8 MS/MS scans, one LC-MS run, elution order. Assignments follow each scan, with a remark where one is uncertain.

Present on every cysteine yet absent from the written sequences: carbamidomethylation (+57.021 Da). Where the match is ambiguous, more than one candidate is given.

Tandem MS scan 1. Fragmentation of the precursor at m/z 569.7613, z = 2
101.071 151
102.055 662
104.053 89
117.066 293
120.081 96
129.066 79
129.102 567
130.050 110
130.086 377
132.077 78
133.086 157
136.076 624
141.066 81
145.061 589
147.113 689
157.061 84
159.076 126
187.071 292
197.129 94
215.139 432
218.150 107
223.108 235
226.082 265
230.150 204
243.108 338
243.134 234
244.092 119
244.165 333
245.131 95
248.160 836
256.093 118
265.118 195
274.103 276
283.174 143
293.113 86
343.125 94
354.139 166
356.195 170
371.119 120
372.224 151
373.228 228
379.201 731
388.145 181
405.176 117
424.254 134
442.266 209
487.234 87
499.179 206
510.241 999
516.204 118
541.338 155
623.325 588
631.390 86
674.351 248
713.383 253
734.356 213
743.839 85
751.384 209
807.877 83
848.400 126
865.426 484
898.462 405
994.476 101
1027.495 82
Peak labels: 510.241 y4; 248.160 y2; 379.201 y3; 147.113 y1; 102.055 immonium E; 145.061 b2; 623.325 y5; 129.102 y1-H2O; 865.426 y7; 130.086 y1-NH3; 243.108 int NQ; 117.066 a2; 187.071 int GE; 274.103 b3; 226.082 int EN-H2O; 734.356 y6-NH3; 751.384 y6; 499.179 b5-NH3; 230.150 y2-H2O; 388.145 b4; 356.195 int NQI; 101.071 immonium Q; 848.400 y7-NH3; 159.076 int GE-CO; 371.119 b4-NH3; 244.092 int EN; 516.204 b5; 256.093 b3-H2O; 994.476 y8; 245.131 int IM; 104.053 immonium M; 487.234 int NQIM
Peptide matches: {"SGENQIMMTK": "strong"}
Share of listed intensity explained: 65% | Source protein: Mechanosensitive cation channel TMEM63A (TMEM63A, O94886) | Residues the ladder does not order: S1-G2

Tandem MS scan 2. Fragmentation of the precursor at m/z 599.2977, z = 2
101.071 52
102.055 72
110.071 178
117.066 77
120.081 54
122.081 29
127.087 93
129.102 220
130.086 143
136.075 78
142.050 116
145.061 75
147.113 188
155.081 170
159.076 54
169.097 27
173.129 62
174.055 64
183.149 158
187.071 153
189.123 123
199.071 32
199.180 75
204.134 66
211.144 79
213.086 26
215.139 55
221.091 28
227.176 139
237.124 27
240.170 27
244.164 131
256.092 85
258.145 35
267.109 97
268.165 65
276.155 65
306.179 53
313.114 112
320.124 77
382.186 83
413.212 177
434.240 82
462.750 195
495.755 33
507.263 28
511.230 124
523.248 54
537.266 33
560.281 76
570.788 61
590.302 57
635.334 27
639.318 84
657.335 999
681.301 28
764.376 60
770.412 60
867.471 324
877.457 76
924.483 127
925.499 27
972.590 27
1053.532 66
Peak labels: 657.335 y5; 867.471 y7; 129.102 y1-H2O; 462.750 y8²⁺; 147.113 y1; 110.071 immonium H; 413.212 y3; 155.081 int GP; 183.149 int PL-CO; 187.071 int Q[Deamidated]G; 130.086 y1-NH3; 511.230 int PFHE; 313.114 b4-H2O; 267.109 int HE; 127.087 int GP-CO; 256.092 b3-H2O; 639.318 y5-H2O; 382.186 int PFH; 434.240 y7²⁺; 211.144 int PL; 117.066 a2; 560.281 y4; 145.061 b2; 102.055 immonium E; 1053.532 y9; 276.155 y2; 268.165 int GPL; 570.788 y10²⁺; 770.412 y6; 523.248 b6-H2O; 120.081 immonium F; 159.076 int Q[Deamidated]G-CO; 258.145 y2-H2O
Peptide matches: {"GSQ[Deamidated]GPLPFHEK": "very strong"}
Share of listed intensity explained: 72% | Source protein: Mitochondrial dicarboxylate carrier (SLC25A10, Q9UBX3) | Residues the ladder does not order: none

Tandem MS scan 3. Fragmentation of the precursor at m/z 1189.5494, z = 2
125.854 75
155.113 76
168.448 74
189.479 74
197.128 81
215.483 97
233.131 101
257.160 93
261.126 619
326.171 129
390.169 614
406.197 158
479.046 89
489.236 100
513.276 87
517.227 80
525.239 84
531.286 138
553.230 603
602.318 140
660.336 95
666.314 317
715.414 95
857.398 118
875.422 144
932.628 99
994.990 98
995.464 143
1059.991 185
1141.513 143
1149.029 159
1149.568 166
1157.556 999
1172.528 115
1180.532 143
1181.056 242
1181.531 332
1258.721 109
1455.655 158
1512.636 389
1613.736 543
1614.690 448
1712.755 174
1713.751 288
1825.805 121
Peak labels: 1157.556 parent-CH4SO²⁺; 261.126 b2; 390.169 b3; 553.230 b4; 1613.736 y14; 666.314 b5; 1713.751 y15 iso1; 1181.056 parent-NH3²⁺; 1712.755 y15; 1455.655 y12; 406.197 int LEY; 875.422 y7; 1141.513 y9; 1180.532 parent-H2O²⁺; 602.318 b5-CH4SO; 531.286 y4; 326.171 b3-CH4SO; 857.398 y7-H2O; 233.131 a2; 489.236 b4-CH4SO; 660.336 y5; 257.160 y2-H2O; 513.276 y4-H2O; 525.239 a4; 197.128 b2-CH4SO
Peptide matches: {"M[Oxidation]LEYLVTGGQEHETNEQQQK": "very strong"}
Share of listed intensity explained: 68% | Source protein: Large neutral amino acids transporter small subunit 3 (SLC43A1, O75387) | Residues the ladder does not order: M1-L2, T7-G8, G9-E11, H12-E13, T14-N15, Q17-K20

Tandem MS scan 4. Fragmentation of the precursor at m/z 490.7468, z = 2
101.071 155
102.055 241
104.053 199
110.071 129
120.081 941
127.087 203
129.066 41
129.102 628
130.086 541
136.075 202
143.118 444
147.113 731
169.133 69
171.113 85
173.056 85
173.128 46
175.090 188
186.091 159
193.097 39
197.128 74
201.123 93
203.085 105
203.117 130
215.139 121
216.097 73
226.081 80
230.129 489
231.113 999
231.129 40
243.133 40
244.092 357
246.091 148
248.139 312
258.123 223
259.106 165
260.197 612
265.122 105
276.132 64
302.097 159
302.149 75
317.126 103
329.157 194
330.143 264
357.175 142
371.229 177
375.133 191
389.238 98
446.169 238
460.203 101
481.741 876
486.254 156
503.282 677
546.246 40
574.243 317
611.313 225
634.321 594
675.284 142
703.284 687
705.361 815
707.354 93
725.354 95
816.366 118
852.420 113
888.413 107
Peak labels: nothing assigned
Peptide matches: no reliable match

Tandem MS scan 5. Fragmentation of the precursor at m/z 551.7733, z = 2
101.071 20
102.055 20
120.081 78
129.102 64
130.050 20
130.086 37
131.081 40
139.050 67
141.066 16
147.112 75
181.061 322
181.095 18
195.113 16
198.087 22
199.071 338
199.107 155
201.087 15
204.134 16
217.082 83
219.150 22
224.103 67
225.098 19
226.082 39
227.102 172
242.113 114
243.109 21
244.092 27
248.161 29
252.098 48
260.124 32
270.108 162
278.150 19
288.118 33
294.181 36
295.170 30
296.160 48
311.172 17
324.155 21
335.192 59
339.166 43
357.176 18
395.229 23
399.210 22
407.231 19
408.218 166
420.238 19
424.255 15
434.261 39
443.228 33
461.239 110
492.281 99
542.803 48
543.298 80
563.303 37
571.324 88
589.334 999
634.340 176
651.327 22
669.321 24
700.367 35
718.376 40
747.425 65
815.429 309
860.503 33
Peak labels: 589.334 y5; 199.071 b2-H2O; 815.429 y7; 227.102 int PE; 408.218 y7²⁺; 270.108 b3-H2O; 199.107 int PT; 492.281 y4; 571.324 y5-H2O; 217.082 b2; 120.081 immonium F; 147.112 y1; 129.102 y1-H2O; 296.160 int PPT; 718.376 y6; 130.086 y1-NH3; 294.181 y2; 700.367 y6-H2O; 288.118 b3; 443.228 int PPTF; 260.124 a3; 295.170 y5²⁺; 669.321 int PEPPTF; 395.229 y3; 399.210 y7-H2O²⁺; 324.155 int PEP; 102.055 a1; 130.050 b1; 278.150 int PPT-H2O; 181.095 int PT-H2O; 195.113 int PP
Peptide matches: {"[Acetyl]-SSAPEPPTFK": "very strong"}
Share of listed intensity explained: 66% | Source protein: Small integral membrane protein 8 (SMIM8, Q96KF7) | Residues the ladder does not order: none

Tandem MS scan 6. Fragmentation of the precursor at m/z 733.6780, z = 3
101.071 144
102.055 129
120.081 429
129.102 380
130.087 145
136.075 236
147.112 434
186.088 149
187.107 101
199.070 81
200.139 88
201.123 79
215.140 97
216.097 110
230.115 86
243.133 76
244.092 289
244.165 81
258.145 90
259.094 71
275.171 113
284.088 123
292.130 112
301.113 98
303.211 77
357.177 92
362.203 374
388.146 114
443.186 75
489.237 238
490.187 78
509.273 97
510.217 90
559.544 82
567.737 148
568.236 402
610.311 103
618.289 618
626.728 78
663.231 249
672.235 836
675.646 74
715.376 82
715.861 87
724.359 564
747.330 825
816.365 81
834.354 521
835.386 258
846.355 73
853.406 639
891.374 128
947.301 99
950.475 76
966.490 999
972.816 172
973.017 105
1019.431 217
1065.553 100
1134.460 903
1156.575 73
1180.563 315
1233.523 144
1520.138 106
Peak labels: 966.490 y8; 1134.460 b11; 747.330 b7; 853.406 y7; 618.289 b6; 724.359 y6; 834.354 b8; 147.112 y1; 120.081 immonium F; 129.102 y1-H2O; 362.203 y3; 1180.563 y10; 244.092 int QD; 835.386 y7-H2O; 489.237 b5; 1019.431 b10; 186.088 int GQ; 567.737 b11²⁺; 130.087 y1-NH3; 101.071 immonium Q; 1233.523 b12; 102.055 immonium E; 891.374 b9; 388.146 int SGQD; 275.171 y2; 216.097 int NT; 610.311 y5; 1065.553 y9; 301.113 int GQD; 509.273 y4; 215.140 int LE-CO; 357.177 int LEN; 510.217 b10²⁺; 258.145 y2-NH3; 243.133 int LE
Peptide matches: {"RSSSAEESGQDVLENTFSQK": "very strong"}
Share of listed intensity explained: 72% | Source protein: Golgin subfamily B member 1 (GOLGB1, Q14789) | Residues the ladder does not order: R1-A5

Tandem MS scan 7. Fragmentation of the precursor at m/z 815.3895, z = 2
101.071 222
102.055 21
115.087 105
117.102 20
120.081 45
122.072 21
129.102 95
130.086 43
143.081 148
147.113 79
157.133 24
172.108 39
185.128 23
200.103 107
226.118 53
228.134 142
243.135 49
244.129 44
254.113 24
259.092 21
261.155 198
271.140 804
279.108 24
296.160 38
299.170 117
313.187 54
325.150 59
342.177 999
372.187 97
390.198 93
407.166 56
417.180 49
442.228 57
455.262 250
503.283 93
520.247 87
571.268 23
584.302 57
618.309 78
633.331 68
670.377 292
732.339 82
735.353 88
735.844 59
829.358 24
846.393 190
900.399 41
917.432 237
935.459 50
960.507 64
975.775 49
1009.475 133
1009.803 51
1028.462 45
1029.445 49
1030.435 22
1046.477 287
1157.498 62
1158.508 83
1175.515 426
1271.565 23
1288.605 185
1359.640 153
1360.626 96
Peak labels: 342.177 b3; 271.140 b2; 1175.515 y10; 1046.477 y9; 455.262 b4; 917.432 y8; 101.071 immonium Q; 261.155 y2; 846.393 y7; 1288.605 y11; 1359.640 y12; 143.081 b1; 200.103 int QA; 115.087 a1; 372.187 y3-H2O; 129.102 y1-H2O; 503.283 y4; 390.198 y3; 735.353 y13-H2O²⁺; 1158.508 y10-H2O iso1; 147.113 y1; 618.309 y5; 1157.498 y10-H2O; 325.150 b3-NH3; 735.844 y13-NH3²⁺; 584.302 b5; 442.228 int QALE; 313.187 int QAL; 243.135 int LE; 1029.445 y9-NH3; 1028.462 y9-H2O; 244.129 y2-NH3; 130.086 y1-NH3; 900.399 y8-NH3; 172.108 int QA-CO; 157.133 int AL-CO; 254.113 b2-NH3; 1271.565 y11-NH3; 185.128 int AL; 259.092 int EE; 102.055 immonium E
Peptide matches: {"[Carbamyl]-VQALEEANNDLENK": "very strong"}
Share of listed intensity explained: 78% | Source protein: Keratin, type I cytoskeletal 9 (KRT9, P35527) | Residues the ladder does not order: none

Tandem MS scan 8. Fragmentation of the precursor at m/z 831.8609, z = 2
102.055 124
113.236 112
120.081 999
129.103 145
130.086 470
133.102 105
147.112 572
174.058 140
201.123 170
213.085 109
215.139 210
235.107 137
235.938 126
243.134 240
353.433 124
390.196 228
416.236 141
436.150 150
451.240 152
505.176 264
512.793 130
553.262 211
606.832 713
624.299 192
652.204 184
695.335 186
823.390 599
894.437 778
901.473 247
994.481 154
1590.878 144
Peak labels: 120.081 immonium F; 894.437 y9; 823.390 y8; 147.112 y1; 130.086 y1-NH3; 505.176 b4-H2O; 390.196 y3; 553.262 y4; 624.299 y5; 695.335 y6; 652.204 b5-H2O; 436.150 b3; 129.103 y1-H2O; 174.058 b1; 235.107 int FS; 102.055 immonium E
Peptide matches: {"[Acetyl]-MDFSM[Oxidation]VAGAAAYNEK": "very strong"}
Share of listed intensity explained: 65% | Source protein: Protein mono-ADP-ribosyltransferase PARP9 (PARP9, Q8IXQ6) | Residues the ladder does not order: D2-F3, S4-V6, G8-A9, N13-E14

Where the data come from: Sample species: Homo sapiens. Conditions of this sample: method: Q Exactive, LC-MS/MS. The sample was digested using trypsin. MS/MS fragmentation: HCD.